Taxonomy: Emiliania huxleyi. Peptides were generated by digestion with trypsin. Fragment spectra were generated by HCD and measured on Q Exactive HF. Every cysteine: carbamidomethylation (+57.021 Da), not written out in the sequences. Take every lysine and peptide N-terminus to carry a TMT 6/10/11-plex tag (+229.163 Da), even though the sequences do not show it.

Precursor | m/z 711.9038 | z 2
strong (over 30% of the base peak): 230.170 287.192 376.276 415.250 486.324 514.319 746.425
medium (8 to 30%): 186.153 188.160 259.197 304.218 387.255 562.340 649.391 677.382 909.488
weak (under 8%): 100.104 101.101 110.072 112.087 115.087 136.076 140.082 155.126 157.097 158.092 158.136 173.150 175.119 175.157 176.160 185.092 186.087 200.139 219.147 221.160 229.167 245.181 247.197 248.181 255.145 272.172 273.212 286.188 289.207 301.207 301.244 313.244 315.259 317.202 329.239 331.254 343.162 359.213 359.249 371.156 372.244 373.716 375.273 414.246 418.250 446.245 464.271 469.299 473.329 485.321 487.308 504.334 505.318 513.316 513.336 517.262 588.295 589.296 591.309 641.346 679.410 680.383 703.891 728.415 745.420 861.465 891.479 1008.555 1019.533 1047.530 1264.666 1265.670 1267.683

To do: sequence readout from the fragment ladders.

The precursor ion (m/z 711.9038, charge 2+) has a neutral mass of 1421.793 Da.

From a start of water plus a proton (19.018), the y ions read from the C-terminal end:
y1 376.276: +357.258 = K(+229.16)
y2 505.318: +129.042 = E
y3 562.340: +57.022 = G
y5 746.425: +184.085 = a gap that could be P + S
y6 909.488: +163.063 = Y
y7 1008.555: +99.067 = V
What is left from the last y ion to MH+: 414.25 = a gap that could be A + N, or G + Q, after taking off the terminal +229.16

Beginning at a proton (1.007), read the b ions from the N-terminus:
b1 287.192: +286.185 = G with the terminal +229.16
b2 415.250: +128.058 = Q
b3 514.319: +99.069 = V
b4 677.382: +163.063 = Y
b6 861.465: +184.083 = a gap that could be P + S
b(n) 1047.530: +186.065 = a gap that could be W, or A + D, or E + G
Step from the final b ion to the whole peptide (MH+ - H2O): 357.26 = K(+229.16)

Together the steps give GQVY[gap 184.083]GEK, with each open stretch written as its mass.

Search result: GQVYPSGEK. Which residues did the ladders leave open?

PS accounts for the 184.083 gap (calc. 184.085).
Whole peptide: calculated 1421.792 Da, measured 1421.793.

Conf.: 0.99
Identified fragments:
- immonium Y, 136.08
- internal-PS-28, 157.10
- internal-PS, 185.09
- tag ion, 230.17
- a1, 259.20
- b1, 287.19
- y1-17, 359.25
- internal-PSGE, 371.16
- y5^2, 373.72
- y1, 376.28
- a2, 387.26
- b2, 415.25
- y6-18^2, 446.25
- a3, 486.32
- y2-18, 487.31
- y2, 505.32
- b3, 514.32
- y3, 562.34
- a4, 649.39
- b4, 677.38
- y5-18, 728.42
- y5, 746.43
- b6, 861.47
- y6-18, 891.48
- y6, 909.49
- y7, 1008.56
- a8, 1019.53
- b8, 1047.53